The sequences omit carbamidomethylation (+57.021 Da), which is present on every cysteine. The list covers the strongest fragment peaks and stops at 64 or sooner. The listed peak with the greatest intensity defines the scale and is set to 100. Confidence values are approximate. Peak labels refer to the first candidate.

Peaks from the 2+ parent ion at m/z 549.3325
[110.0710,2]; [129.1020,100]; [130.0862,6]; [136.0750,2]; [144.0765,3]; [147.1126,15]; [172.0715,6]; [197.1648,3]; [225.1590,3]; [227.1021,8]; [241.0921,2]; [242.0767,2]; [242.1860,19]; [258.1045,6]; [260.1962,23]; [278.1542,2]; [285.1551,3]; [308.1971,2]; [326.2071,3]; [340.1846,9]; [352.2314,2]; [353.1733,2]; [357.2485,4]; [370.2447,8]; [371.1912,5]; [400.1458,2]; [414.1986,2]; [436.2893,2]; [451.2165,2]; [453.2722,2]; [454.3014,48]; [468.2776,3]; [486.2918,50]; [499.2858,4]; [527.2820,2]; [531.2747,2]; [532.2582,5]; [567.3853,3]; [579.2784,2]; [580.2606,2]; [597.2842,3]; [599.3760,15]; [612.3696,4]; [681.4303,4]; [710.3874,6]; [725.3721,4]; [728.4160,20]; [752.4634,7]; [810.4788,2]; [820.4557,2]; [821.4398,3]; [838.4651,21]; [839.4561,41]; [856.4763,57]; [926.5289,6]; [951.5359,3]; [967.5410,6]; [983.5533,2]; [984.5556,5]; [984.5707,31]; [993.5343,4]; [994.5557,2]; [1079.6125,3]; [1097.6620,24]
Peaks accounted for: 147.1126 (y1 +K), 260.1962 (y2 +L), 486.2918 (y4 +PE), 599.3760 (y5 +L), 728.4160 (y6 +E), 856.4763 (y7 +Q), 984.5707 (y8 +K), 242.1860 (b2 +LK), 370.2447 (b3 +Q), 499.2858 (b4 +E), 612.3696 (b5 +L), 838.4651 (b7 +PE), 129.1020 (y1-18), 130.0862 (y1-17), 468.2776 (y4-18), 839.4561 (y7-17), 967.5410 (y8-17), 225.1590 (b2-17), 352.2314 (b3-18), 820.4557 (b7-18), 821.4398 (b7-17), 1097.6620 (precursor), 227.1021 (internal PE), 340.1846 (internal ELP), 371.1912 (internal QEL), 453.2722 (internal LPEL)
Best candidate: LKQELPELK
Reliability: very strong, 99%
Elemental formula: C50H88N12O15 | Calculated monoisotopic mass: 1096.6492 Da | Error: +1.1 ppm | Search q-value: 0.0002 | Precursor neutral mass: 1096.650 Da

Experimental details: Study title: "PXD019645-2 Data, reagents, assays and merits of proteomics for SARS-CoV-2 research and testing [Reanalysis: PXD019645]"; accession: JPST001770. Cleavage enzyme: trypsin. Spectra were acquired on Orbitrap Fusion Lumos.